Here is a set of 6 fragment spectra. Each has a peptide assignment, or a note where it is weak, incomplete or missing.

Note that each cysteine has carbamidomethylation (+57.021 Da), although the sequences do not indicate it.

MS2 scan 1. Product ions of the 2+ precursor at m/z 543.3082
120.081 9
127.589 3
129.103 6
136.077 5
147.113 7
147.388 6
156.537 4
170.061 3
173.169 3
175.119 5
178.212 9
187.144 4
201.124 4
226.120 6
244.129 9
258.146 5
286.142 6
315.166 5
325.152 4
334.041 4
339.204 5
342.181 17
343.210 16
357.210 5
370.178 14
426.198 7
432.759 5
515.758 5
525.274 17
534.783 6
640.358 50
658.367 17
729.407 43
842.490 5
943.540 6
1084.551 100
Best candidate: AATLAW[+15.9949]LPAR
Reliability: 0.75
Competing matches: something unlisted - 0.25
Observed mass: 1084.602 Da
Explained peaks:
* 175.12 = y1+
* 226.12 = b3-H2O+
* 244.13 = b3+
* 339.20 = b4-H2O+
* 343.21 = y3+
* 357.21 = b4+
* 658.37 = y5+
* 729.41 = y6+
* 842.49 = y7+
* 943.54 = y8+

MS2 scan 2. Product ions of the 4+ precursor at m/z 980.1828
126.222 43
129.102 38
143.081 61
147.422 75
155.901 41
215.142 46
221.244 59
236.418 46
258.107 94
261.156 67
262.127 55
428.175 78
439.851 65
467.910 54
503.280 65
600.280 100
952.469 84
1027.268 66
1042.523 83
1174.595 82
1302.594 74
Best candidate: AADSTVETANEHSELNTSQADLDESMESN[+0.9840]HTVIENK
Reliability: 0.50
Competing matches: something unlisted - 0.50
Observed mass: 3916.702 Da
Explained peaks:
* 129.10 = y1-H2O+
* 143.08 = b2+
* 258.11 = b3+
* 261.16 = y2+
* 428.18 = b5-H2O+
* 503.28 = y4+
* 1042.52 = y9+
* 1302.59 = y11+

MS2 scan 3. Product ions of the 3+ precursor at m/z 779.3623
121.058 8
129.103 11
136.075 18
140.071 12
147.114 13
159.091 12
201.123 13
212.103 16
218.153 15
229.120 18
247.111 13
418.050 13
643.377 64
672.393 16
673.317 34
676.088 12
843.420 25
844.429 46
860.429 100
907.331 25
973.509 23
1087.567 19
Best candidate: M[+15.9949]VEGQCDAIDINLGCPQSIAK picked at isotope +1
Reliability: 0.90
Competing matches: nothing close
Mods: oxidation on M1
Share of listed intensity explained: 73%
Bond coverage: 8 of 20
Source protein: tRNA-dihydrouridine(16/17) synthase [NAD(P)(+)] (LOC113506029, A0A7E5WV28)
Residues: 87-107
Protein's organism: Trichoplusia ni
Observed mass: 2335.065 Da (M+1 peak)
Explained peaks:
* 129.10 = y1-H2O+
* 147.11 = y1+
* 201.12 = y2-NH3+
* 218.15 = y2+
* 229.12 = int(VE)
* 247.11 = b2+
* 643.38 = y6+
* 843.42 = y8-NH3+
* 844.43 = y8-NH3+ M+1
* 860.43 = y8+
* 907.33 = b8+
* 973.51 = y9+
* 1087.57 = y10+

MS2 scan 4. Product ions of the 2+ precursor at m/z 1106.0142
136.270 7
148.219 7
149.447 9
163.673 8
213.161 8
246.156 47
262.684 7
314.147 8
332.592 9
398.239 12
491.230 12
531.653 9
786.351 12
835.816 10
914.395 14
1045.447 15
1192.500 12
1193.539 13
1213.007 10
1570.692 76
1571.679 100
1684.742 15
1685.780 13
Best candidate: LVNAQNPGSHFMSTSMFDAR picked at isotope +1
Reliability: 0.90
Competing matches: nothing close
Mods: none
Share of listed intensity explained: 51%
Bond coverage: 8 of 19
Observed mass: 2210.014 Da (M+1 peak)
Explained peaks:
* 213.16 = b2+
* 246.16 = y2+
* 314.15 = int(NAQ)
* 398.24 = b4+
* 491.23 = y4-NH3+
* 914.40 = y8+
* 1045.45 = y9+
* 1192.50 = y10+
* 1570.69 = y14+
* 1684.74 = y15+

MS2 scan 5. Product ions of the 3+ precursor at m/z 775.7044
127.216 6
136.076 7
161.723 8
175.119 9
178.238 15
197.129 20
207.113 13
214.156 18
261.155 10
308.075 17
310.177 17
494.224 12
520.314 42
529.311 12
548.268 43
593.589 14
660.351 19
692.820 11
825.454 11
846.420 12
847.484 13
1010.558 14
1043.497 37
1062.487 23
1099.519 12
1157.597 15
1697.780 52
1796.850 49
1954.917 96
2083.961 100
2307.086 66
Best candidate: QLESAVAEISNVSEGEMSVAPR and a sodium ion in place of a proton (+21.982 Da), position not fixed by the fragments
Reliability: 0.40
Competing matches: something unlisted - 0.60
Observed mass: 2324.091 Da
Explained peaks:
* 175.12 = y1+
* 214.16 = a2+
* 529.31 = y5+
* 660.35 = y6+
* 846.42 = y8+
* 1062.49 = y10+
* 1697.78 = y16+
* 1796.85 = y17+
* 1954.92 = y19+
* 2083.96 = y20+

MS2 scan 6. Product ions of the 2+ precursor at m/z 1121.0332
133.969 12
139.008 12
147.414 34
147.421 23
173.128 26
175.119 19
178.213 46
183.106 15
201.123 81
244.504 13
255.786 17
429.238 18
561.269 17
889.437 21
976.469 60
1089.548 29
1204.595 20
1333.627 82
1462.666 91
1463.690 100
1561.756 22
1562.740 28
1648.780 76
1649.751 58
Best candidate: SILDYSVEEDLSQEEAEKR picked at isotope +1
Reliability: 0.99
Competing matches: nothing close
Mods: none
Share of listed intensity explained: 59%
Bond coverage: 11 of 18
Observed mass: 2240.052 Da (M+1 peak)
Explained peaks:
* 173.13 = a2+
* 175.12 = y1+
* 201.12 = b2+
* 429.24 = b4+
* 889.44 = y7+
* 976.47 = y8+
* 1089.55 = y9+
* 1204.60 = y10+
* 1333.63 = y11+
* 1462.67 = y12+
* 1561.76 = y13+
* 1648.78 = y14+

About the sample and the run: Species in the dataset: Spodoptera frugiperda and Trichoplusia ni. The protease used was trypsin. Peaks come from MaxQuant's processed lists, in which most multiply charged fragments are given as 1+.